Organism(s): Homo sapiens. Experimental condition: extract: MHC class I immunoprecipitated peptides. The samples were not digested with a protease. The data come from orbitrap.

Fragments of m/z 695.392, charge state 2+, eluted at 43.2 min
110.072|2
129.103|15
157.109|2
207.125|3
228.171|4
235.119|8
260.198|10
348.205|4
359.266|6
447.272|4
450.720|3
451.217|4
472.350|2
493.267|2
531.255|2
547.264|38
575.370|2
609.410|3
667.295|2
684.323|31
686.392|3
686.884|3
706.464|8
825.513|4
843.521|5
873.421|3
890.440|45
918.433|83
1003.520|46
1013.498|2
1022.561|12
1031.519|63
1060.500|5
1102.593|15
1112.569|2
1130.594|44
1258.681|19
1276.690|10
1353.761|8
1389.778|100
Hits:
1. RQFDHPHIVKL, probability 99%
PTMs: none
Chemical formula: C64H100N20O15
Calculated mass: 1388.7677 Da
Bonds covered: 7 of 10
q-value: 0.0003
Protein match: Focal adhesion kinase 1 (PTK2, Q05397)
Fragment matches:
H immonium	110.072
int. HP-CO	207.125
int. VK	228.171
int. HP	235.119
y2	260.198
int. PHI	348.205
y3	359.266
int. PHIV	447.272
b7-H2O++	450.720
y4	472.350
b4	547.264
int. PHIVK	575.370
y5	609.410
b5-NH3	667.295
b5	684.323
parent-H2O++	686.392
parent-NH3++	686.884
y6	706.464
y7	843.521
a7	890.440
b7	918.433
a8	1003.520
b8	1031.519
a9	1102.593
b9-H2O	1112.569
b9	1130.594
b10	1258.681
parent	1389.778